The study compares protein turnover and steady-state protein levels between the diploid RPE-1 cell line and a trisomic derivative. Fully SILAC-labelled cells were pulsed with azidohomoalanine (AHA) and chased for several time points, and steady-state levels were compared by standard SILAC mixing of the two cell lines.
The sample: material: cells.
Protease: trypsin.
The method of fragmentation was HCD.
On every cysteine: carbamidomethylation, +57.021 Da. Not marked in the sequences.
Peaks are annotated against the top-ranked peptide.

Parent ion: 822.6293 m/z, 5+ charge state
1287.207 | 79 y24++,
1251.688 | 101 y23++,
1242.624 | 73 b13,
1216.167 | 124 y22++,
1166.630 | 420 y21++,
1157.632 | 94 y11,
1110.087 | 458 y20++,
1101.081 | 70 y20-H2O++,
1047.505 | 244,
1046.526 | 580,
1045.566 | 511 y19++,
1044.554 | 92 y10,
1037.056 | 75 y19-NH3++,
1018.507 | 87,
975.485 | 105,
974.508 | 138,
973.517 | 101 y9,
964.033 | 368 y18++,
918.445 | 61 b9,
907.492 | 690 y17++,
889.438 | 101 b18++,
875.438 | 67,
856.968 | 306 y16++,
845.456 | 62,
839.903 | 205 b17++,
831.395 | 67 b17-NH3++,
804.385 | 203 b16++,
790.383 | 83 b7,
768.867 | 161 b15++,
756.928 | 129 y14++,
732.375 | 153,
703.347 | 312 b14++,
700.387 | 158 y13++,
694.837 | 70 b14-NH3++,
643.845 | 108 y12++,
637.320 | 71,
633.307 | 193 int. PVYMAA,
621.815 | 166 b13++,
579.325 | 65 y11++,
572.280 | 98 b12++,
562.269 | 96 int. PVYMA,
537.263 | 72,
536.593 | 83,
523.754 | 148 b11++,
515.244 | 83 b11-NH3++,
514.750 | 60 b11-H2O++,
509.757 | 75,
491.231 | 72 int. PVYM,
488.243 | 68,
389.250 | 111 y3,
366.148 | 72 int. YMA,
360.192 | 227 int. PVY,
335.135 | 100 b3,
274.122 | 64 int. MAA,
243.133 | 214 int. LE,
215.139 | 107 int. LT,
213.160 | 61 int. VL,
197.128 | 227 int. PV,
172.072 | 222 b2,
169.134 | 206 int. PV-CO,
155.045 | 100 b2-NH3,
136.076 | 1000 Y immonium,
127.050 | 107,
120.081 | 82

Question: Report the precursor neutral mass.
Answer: 4108.110 Da, obtained as 5 × (m/z − 1.00728).

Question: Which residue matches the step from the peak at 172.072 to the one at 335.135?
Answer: Spacing 163.063 -> tyrosine (Y), residue mass 163.063.

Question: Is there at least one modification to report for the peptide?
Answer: No, none to report.

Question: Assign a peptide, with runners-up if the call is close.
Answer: GNYAERVGAGAPVYMAAVLEYLTAEILELAGNAARDNKK
Confidence: high

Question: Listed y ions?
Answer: y3, y9, y10, y11, y12, y13, y14, y16, y17, y18, y19, y20, y21, y22, y23 and y24.

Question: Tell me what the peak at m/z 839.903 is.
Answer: m/z 839.903, ion b17++, the first 17 residues (GNYAERVGAGAPVYMAA), charge 2+.

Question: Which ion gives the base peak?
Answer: The signal at m/z 136.076 is annotated Y immonium: the immonium ion of tyrosine.

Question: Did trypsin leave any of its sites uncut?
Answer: The sequence shows 3: after R6, R35 and K38.